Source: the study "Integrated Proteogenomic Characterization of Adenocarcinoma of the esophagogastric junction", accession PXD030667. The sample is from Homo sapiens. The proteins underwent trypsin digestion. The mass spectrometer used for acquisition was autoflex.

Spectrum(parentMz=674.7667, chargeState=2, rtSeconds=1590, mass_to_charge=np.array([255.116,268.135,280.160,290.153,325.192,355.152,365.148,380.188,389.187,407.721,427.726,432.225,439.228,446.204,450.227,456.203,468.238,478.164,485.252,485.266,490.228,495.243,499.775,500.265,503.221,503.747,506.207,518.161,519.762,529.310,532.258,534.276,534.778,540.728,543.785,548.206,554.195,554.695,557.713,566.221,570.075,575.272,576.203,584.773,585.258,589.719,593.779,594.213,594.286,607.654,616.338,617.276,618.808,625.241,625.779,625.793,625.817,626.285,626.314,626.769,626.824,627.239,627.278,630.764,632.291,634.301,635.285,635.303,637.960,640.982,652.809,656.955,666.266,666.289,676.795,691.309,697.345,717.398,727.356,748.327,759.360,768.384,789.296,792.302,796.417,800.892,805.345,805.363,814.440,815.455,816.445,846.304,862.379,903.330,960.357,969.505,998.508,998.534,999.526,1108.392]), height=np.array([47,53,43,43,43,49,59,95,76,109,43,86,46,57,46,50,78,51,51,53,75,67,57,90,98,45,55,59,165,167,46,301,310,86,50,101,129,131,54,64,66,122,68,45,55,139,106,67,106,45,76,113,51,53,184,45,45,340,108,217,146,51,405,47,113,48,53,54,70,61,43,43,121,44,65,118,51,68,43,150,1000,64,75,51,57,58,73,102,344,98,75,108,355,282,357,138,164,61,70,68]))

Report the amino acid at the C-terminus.
It is arginine (R).

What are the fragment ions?
b4 at 389.19, b6-CH4SO at 439.23, b5 at 446.20, b6 at 503.22, y12-H3PO4^2 at 540.73, y11^2 at 554.20, y11^2 iso1 at 554.70, y12^2 at 589.72, b8 at 617.28, prec-H3PO4^2 at 625.78, y6-H3PO4 at 634.30, prec-NH3^2 at 666.27, y7-H3PO4 at 691.31, y8-H3PO4 at 748.33, y7 at 789.30, y9-H3PO4 at 805.36, y8 at 846.30, y10-H3PO4 at 862.38, y9 at 903.33, y10 at 960.36

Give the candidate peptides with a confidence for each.
GLAM[+15.9949]GGGGGAS[+79.9663]FDR (very strong, 99%)